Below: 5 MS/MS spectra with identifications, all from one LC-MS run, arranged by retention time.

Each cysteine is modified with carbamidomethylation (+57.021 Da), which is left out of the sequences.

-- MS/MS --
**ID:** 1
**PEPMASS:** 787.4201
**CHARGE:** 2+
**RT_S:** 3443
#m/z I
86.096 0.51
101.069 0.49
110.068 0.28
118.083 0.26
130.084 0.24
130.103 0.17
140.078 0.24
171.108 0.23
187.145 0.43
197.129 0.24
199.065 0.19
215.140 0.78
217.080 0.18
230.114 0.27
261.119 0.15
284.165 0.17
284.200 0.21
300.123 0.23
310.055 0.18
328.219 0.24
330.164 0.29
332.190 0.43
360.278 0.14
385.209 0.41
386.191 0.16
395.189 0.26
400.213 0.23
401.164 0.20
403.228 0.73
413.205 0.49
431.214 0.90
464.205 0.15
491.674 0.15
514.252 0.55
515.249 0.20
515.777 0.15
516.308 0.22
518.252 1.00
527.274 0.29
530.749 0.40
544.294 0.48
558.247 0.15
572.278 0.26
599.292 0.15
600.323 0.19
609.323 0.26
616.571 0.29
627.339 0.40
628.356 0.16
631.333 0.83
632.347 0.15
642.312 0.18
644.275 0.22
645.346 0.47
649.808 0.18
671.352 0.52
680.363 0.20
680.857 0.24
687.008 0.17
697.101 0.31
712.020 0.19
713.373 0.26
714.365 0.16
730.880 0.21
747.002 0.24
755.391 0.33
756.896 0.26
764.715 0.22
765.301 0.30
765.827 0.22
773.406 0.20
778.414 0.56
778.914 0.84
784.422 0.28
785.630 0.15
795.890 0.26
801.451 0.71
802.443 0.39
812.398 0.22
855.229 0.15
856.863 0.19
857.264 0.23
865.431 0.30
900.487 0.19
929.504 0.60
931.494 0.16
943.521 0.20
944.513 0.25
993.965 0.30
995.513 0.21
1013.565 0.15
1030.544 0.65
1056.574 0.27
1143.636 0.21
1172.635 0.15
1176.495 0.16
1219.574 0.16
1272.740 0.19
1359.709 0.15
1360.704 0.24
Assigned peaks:
m/z 332.190: y3 +GQK
m/z 403.228: y4 +A
m/z 518.252: y5 +D
m/z 631.333: y6 +L
m/z 801.451: y8 +GI
m/z 929.504: y9 +Q
m/z 1030.544: y10 +T
m/z 515.777: y10++
m/z 1143.636: y11 +L
m/z 1359.709: y13 +SE
m/z 680.363: y13++
m/z 730.880: y14++ +T
m/z 215.140: b2 +IT
m/z 431.214: b4 +SE
m/z 544.294: b5 +L
m/z 645.346: b6 +T
m/z 773.406: b7 +Q
m/z 943.521: b9 +GI
m/z 1056.574: b10 +L
m/z 130.084: y1-NH3
m/z 784.422: y8-NH3
m/z 671.352: y13-H2O++
m/z 197.129: b2-H2O
m/z 284.165: b3-H2O
m/z 413.205: b4-H2O
m/z 627.339: b6-H2O
m/z 755.391: b7-H2O
m/z 187.145: a2
m/z 778.414: precursor-H2O++
m/z 778.914: precursor-NH3++
m/z 217.080: int(SE)
m/z 230.114: int(TQ)
m/z 330.164: int(SEL)
m/z 86.096: Imm-L/I
m/z 1360.704: y13 M+1
Plausible peptides: {"ITSELTQGILDAGQK": 0.90}
Calculated mass: 1572.8359 Da
Error: -6.5 ppm
Bonds covered: 10 of 14
Protein match: glutamate-1-semialdehyde 2,1-aminomutase (L484_008822, W9R5H4)

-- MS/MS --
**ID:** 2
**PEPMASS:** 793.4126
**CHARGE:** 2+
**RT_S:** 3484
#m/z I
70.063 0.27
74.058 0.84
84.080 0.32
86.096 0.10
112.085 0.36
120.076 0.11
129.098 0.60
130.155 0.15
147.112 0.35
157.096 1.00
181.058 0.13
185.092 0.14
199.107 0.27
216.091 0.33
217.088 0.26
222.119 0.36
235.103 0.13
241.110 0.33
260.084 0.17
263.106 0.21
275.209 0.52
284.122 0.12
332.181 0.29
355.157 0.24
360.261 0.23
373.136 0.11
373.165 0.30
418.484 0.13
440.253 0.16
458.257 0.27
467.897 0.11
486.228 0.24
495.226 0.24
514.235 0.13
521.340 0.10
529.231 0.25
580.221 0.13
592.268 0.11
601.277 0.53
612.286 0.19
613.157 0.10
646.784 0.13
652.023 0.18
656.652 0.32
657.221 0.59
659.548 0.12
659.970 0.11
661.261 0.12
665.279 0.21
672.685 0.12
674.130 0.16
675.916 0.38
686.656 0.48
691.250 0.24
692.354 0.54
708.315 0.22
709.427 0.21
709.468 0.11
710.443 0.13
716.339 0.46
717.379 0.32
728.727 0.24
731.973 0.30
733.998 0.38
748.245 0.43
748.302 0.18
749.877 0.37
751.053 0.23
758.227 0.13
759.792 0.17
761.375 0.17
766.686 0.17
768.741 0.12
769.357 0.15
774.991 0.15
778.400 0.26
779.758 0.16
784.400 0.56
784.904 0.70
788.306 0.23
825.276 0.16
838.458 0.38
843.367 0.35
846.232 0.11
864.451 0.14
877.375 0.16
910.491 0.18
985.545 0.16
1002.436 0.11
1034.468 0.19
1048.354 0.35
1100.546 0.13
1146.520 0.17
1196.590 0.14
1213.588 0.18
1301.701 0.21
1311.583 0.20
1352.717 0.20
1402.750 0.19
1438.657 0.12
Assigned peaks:
m/z 147.112: y1 +K
m/z 275.209: y2 +K
m/z 521.340: y4 +VF
m/z 709.427: y6 +TS
m/z 838.458: y7 +E
m/z 985.545: y8 +F
m/z 1100.546: y9 +D
m/z 749.877: y13++
m/z 185.092: b2 +SP
m/z 373.165: b4 +TS
m/z 601.277: b6 +LD
m/z 877.375: b8 +FE
m/z 1311.583: b12
m/z 1196.590: y10-NH3
m/z 692.354: y12-H2O++
m/z 355.157: b4-H2O
m/z 1146.520: b11-H2O
m/z 157.096: a2
m/z 784.400: precursor-H2O++
m/z 784.904: precursor-NH3++
m/z 70.063: Imm-P
m/z 84.080: Imm-K-NH3
m/z 86.096: Imm-L/I
Plausible peptides: {"SPTSLDFETSVFKK": 0.99}
Calculated mass: 1584.8035 Da
Error: +4.5 ppm
Bonds covered: 10 of 13
Protein match: Acetohydroxy-acid reductoisomerase (L484_004803, W9R9X3)

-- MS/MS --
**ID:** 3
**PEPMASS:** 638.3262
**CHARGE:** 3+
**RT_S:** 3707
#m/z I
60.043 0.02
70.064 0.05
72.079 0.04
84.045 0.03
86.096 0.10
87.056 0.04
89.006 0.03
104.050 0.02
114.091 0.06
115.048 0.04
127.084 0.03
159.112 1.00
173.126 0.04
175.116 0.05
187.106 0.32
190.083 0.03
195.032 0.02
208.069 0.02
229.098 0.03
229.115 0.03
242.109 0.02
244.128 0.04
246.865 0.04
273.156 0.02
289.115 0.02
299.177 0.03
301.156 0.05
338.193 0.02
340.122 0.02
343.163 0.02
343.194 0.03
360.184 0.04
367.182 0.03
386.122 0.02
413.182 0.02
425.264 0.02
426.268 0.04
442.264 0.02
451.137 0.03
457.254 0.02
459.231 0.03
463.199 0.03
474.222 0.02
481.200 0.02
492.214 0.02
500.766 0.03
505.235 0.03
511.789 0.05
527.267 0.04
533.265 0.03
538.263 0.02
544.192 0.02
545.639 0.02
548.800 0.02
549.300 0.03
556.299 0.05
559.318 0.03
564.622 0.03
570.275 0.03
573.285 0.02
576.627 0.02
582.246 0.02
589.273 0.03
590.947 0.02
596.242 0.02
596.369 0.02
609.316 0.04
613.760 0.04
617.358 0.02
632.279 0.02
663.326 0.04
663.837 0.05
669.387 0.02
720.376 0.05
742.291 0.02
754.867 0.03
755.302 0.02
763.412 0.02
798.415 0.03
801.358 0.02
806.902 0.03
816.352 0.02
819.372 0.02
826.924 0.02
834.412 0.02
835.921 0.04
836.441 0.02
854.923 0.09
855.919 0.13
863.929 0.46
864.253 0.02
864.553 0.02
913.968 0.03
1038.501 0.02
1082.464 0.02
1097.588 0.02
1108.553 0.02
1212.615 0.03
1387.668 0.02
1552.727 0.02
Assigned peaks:
m/z 175.116: y1 +R
m/z 425.264: y3 +LH
m/z 556.299: y4 +M
m/z 669.387: y5 +L
m/z 798.415: y6 +E
m/z 548.800: y9++ +GQI
m/z 663.326: y11++ +ND
m/z 806.902: y14++ +SSL
m/z 863.929: y16++ +GG
m/z 187.106: b2 +SV
m/z 244.128: b3 +G
m/z 301.156: b4 +G
m/z 754.867: y13-NH3++
m/z 854.923: y16-H2O++
m/z 159.112: a2
m/z 273.156: a4
m/z 289.115: int(GGSS)
m/z 343.163: int(LND)
m/z 60.043: Imm-S
m/z 72.079: Imm-V
m/z 84.045: Imm-E-H2O
m/z 86.096: Imm-L/I
m/z 87.056: Imm-N
m/z 104.050: Imm-M
m/z 549.300: y9++ M+1
Plausible peptides: {"SVGGSSLNDGQIELMLHR": 0.99}
Calculated mass: 1911.9473 Da
Error: +5.0 ppm
Bonds covered: 10 of 17
Protein match: alpha-mannosidase (L484_008682, W9R0T3)

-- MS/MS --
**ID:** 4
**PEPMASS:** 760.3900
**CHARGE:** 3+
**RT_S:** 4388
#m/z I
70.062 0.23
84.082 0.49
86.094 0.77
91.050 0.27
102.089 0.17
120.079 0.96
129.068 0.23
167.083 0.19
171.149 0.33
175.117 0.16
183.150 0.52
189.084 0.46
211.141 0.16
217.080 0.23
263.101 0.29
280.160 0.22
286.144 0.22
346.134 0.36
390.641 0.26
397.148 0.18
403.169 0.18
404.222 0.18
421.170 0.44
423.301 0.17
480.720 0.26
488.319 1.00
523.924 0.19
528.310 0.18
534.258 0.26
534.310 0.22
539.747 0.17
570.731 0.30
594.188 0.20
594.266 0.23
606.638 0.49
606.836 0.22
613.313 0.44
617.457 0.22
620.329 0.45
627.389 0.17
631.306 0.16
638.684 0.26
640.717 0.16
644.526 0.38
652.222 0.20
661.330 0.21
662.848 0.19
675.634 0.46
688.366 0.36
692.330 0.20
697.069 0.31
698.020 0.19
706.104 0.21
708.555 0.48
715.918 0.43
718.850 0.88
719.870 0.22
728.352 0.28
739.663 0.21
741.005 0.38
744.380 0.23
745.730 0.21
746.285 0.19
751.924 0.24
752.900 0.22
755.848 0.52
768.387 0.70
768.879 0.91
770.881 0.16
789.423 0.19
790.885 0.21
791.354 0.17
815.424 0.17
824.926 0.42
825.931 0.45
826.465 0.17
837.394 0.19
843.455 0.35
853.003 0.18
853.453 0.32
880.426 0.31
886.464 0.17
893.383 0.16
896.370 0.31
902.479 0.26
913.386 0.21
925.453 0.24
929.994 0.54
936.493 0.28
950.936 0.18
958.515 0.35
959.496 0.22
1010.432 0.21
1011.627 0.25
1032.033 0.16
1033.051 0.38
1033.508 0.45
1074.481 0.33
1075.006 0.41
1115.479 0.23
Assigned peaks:
m/z 175.117: y1 +R
m/z 404.222: y3 +TQ
m/z 718.850: y12++
m/z 768.387: y13++ +V
m/z 824.926: y14++ +L
m/z 929.994: y16++ +PI
m/z 958.515: y17++ +G
m/z 1032.033: y18++ +F
m/z 217.080: b2 +DT
m/z 421.170: b4 +FG
m/z 631.306: b6 +PI
m/z 744.380: b7 +L
m/z 843.455: b8 +V
m/z 661.330: y11-H2O++
m/z 346.134: b3-H2O
m/z 189.084: a2
m/z 70.062: Imm-P
m/z 84.082: Imm-K-NH3
m/z 86.094: Imm-L/I
m/z 120.079: Imm-F
Plausible peptides: {"DTFGPILVPSDKYWGAQTQR": 0.90}
Calculated mass: 2278.1382 Da
Error: +4.4 ppm
Bonds covered: 8 of 19
Protein match: fumarate hydratase (L484_007482, W9RTY2)

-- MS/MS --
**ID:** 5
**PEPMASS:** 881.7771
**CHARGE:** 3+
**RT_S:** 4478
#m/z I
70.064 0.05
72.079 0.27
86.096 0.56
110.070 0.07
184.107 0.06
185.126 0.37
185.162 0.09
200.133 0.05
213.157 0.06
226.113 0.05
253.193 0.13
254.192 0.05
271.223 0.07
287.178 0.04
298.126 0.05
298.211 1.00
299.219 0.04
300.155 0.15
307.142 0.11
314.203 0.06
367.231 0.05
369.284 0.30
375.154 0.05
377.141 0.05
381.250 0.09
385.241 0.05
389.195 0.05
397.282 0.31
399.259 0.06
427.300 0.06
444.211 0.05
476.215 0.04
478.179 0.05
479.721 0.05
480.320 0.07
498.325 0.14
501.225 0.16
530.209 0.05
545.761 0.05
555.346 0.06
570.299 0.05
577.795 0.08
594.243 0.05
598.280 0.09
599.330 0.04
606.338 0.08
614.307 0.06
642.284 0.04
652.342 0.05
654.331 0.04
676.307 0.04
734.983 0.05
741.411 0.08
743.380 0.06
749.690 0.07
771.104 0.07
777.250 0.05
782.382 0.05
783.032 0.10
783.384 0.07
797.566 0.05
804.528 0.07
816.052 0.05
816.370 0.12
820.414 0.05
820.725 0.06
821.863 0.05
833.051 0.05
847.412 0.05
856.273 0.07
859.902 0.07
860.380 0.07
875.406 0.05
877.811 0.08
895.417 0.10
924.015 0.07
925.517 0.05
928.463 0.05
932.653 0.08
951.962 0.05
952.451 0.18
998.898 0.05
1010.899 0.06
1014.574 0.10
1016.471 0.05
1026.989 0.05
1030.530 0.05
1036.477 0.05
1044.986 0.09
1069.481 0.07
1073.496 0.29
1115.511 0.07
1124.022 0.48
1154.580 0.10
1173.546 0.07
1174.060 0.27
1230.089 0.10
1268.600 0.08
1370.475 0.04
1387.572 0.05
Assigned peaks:
m/z 307.142: y2 +CK
m/z 444.211: y3 +H
m/z 501.225: y4 +G
m/z 614.307: y5 +L
m/z 1154.580: y10
m/z 577.795: y10++
m/z 859.902: y15++
m/z 895.417: y16++ +A
m/z 951.962: y17++ +I
m/z 1016.471: y18++ +E
m/z 1044.986: y19++ +G
m/z 1073.496: y20++ +G
m/z 1124.022: y21++ +T
m/z 1173.546: y22++ +V
m/z 1230.089: y23++ +L
m/z 185.126: b2 +LA
m/z 298.211: b3 +L
m/z 397.282: b4 +V
m/z 498.325: b5 +T
m/z 555.346: b6 +G
m/z 741.411: b8 +GE
m/z 925.517: b10 +IA
m/z 1036.477: y19-NH3++
m/z 1115.511: y21-NH3++
m/z 480.320: b5-H2O
m/z 369.284: a4
m/z 185.162: int(LV-CO)
m/z 213.157: int(LV)
m/z 300.155: int(GEI)
m/z 314.203: int(LVT)
m/z 377.141: int(FDN)
m/z 385.241: int(ALVT)
m/z 70.064: Imm-P
m/z 72.079: Imm-V
m/z 86.096: Imm-L/I
m/z 110.070: Imm-H
Plausible peptides: {"LALVTGGEIASTFDNPESVKLGHCK": 0.90}
Calculated mass: 2642.3374 Da
Error: -10.6 ppm
Bonds covered: 14 of 24

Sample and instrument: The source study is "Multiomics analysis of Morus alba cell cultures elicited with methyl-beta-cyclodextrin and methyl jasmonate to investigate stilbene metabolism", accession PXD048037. The sample derives from Morus alba. Sample conditions: material: suspension culture cells; extract: total protein, phenol extraction, tryptic digest; time: 24 h. The enzyme used for digestion was trypsin. MS2 spectra: CID, acquired on 6550 iFunnel Q-TOF LC/MS.